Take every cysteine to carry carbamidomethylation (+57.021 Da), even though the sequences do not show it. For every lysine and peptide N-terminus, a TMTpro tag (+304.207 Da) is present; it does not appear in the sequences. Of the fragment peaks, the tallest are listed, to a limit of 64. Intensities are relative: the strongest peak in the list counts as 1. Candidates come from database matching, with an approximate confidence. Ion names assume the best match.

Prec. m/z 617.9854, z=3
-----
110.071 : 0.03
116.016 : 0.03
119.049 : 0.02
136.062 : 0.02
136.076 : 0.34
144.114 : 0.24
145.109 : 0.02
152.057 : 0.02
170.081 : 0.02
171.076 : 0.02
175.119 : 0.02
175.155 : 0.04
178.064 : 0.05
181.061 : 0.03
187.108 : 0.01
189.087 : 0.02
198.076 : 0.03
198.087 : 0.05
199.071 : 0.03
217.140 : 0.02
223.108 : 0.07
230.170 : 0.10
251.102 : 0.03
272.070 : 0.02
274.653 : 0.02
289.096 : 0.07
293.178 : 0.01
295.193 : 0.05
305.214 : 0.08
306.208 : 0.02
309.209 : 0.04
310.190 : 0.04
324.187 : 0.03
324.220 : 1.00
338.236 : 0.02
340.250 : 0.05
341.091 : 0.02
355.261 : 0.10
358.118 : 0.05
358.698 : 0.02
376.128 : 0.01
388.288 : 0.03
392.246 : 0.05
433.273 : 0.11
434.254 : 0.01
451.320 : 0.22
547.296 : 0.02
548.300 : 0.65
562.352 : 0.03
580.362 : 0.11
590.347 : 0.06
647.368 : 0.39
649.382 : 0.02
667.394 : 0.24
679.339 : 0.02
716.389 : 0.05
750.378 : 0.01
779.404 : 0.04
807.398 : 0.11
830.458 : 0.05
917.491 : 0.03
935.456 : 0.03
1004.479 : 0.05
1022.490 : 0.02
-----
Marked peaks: 136.076 = immonium Y; 223.108 = int(SY-28); 251.102 = int(SY); 289.096 = int(CQ); 305.214 = whole tag; 358.118 = int(CQS-18); 376.128 = int(CQS); 433.273 = b1; 451.320 = y1; 548.300 = b2; 562.352 = y2-18; 580.362 = y2; 647.368 = b3; 649.382 = y3-18; 667.394 = y3; 779.404 = a4; 807.398 = b4; 830.458 = y4; 917.491 = y5; 935.456 = b5; 1004.479 = b6-18; 1022.490 = b6
Sequence: QDVCQSYSEK 99%
Elemental formula: C66[13C]14H128N16[15N]4O27S
Theoretical neutral mass: 1850.9330 Da
Bonds covered: 9 of 9
From protein: RNA polymerase II-associated protein 3 (RPAP3, Q9H6T3)
Protein positions: 516-525
Taxon: Homo sapiens
Stretches of unproven order: none

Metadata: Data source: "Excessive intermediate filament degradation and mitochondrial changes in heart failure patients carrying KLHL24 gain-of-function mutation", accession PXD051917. Species of origin: Homo sapiens. Enzyme: trypsin. These are HCD spectra acquired on Orbitrap Exploris 480.